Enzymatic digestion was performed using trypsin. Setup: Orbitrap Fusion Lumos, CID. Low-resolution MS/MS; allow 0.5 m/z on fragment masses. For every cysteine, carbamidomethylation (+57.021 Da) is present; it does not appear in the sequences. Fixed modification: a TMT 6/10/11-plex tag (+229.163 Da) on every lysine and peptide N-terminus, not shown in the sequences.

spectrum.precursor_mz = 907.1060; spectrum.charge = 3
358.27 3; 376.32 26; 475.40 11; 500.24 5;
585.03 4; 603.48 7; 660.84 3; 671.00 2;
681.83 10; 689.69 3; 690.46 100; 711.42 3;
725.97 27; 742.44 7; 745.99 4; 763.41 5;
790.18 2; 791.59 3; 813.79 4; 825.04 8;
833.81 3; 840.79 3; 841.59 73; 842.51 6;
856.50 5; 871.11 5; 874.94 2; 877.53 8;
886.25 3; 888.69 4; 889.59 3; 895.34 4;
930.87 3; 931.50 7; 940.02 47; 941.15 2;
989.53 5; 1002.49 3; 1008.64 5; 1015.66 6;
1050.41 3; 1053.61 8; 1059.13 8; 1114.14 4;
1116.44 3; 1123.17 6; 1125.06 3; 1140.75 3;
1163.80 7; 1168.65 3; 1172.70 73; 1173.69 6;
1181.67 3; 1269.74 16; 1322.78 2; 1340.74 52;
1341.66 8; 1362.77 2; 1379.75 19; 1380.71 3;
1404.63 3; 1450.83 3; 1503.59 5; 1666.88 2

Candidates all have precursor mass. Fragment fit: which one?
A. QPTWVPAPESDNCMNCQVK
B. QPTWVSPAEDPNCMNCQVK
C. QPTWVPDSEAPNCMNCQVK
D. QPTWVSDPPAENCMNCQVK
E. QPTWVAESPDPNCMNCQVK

QPTWVPDSEAPNCMNCQVK, labeled C.

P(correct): 99%
Fragment ions: 376.32 (y1 +K), 475.40 (y2 +V), 603.48 (y3 +Q), 763.41 (y4 +C), 877.53 (y5 +N), 1008.64 (y6 +M), 1168.65 (y7 +C), 585.03 (y7^2), 1379.75 (y9 +PN), 690.46 (y9^2), 1450.83 (y10 +A), 725.97 (y10^2), 1666.88 (y12 +SE), 940.02 (y14^2 +PD), 989.53 (y15^2 +V), 1181.67 (y18^2 +PTW), 358.27 (b1 +Q), 742.44 (b4 +PTW), 841.59 (b5 +V), 1053.61 (b7 +PD), 1140.75 (b8 +S), 1269.74 (b9 +E), 1340.74 (b10 +A), 671.00 (b10^2), 856.50 (b13^2 +PNC), 1059.13 (b16^2 +MNC), 1123.17 (b17^2 +Q), 1172.70 (b18^2 +V), 681.83 (y9-17^2), 1322.78 (b10-18), 1114.14 (b17-18^2), 842.51 (b5+i), 1341.66 (b10+i), 1380.71 (y9+i)